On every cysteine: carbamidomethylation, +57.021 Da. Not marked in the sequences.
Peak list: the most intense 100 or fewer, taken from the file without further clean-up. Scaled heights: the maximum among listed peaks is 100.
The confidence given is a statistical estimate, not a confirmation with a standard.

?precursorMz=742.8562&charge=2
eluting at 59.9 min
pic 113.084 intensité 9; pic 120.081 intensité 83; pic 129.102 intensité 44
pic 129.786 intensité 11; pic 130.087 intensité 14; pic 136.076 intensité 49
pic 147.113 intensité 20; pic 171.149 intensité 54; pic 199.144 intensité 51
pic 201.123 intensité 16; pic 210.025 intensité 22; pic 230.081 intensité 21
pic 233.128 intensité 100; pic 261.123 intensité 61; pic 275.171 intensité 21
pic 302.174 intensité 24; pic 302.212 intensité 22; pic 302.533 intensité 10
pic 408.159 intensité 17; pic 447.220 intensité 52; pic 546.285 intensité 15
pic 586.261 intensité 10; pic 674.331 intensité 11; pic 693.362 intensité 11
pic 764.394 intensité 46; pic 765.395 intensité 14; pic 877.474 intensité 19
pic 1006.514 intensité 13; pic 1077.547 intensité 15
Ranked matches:
- PYM(ox)AELAFVGDGAK, probability 99%
Modified residues: oxidation on M3; Chemical formula: C67H101N15O21S; Theoretical neutral mass: 1483.7017 Da; Precursor error: -2.6 ppm; Share of listed intensity explained: 71%; Bond coverage: 10 of 13; Protein: assimilatory sulfite reductase (ferredoxin) (PHATRDRAFT_24374, B7FRM6); Location: 544-557; Taxon: Phaeodactylum tricornutum; Precursor neutral mass: 1483.698 Da; Residues the ladder does not order: P1-Y2, G10-D11, G12-A13
Fragment assignments:
120.081 → imm(F)
129.102 → y1-H2O
130.087 → y1-NH3
136.076 → imm(Y)
147.113 → y1
201.123 → y2-NH3
233.128 → a2
261.123 → b2
275.171 → y3
408.159 → b3
447.220 → y5
546.285 → y6
693.362 → y7
764.394 → y8
765.395 → y8 isotope
877.474 → y9
1006.514 → y10
1077.547 → y11

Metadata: The biological material was derived from Phaeodactylum tricornutum. Digest: trypsin. The instrument in this experiment was Q Exactive HF; ions were fragmented by HCD.